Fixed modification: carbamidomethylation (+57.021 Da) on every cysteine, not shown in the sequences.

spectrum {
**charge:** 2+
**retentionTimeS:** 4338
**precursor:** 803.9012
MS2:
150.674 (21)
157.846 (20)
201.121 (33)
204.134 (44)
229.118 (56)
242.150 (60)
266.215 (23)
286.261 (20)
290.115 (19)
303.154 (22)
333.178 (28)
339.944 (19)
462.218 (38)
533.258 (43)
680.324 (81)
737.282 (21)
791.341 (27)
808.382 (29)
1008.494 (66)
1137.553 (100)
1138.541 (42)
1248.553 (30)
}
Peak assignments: 201.12 (a2), 204.13 (y2), 229.12 (b2), 242.15 (LQ internal), 333.18 (y3), 462.22 (y4), 533.26 (y5), 680.32 (y6), 808.38 (y7), 1008.49 (y9), 1137.55 (y10)
Match: LDLQESLQFAEEGK
Confidence in the match: very strong, 99%
Other contenders: nothing close
Modifications: none | Precursor mass error: -0.5 ppm | Neutral mass: 1605.788 Da | Residues the ladder does not order: L1-D2, L3-Q4, S6-L7, G13-K14

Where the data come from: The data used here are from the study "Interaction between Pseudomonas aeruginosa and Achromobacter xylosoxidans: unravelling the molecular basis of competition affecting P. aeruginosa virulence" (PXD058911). The study's record names Pseudomonas aeruginosa and Achromobacter xylosoxidans. The study examines how interaction with Achromobacter xylosoxidans reduces the virulence of Pseudomonas aeruginosa, using label-free proteomics. Digest: trypsin. Acquisition instrument: Q Exactive HF.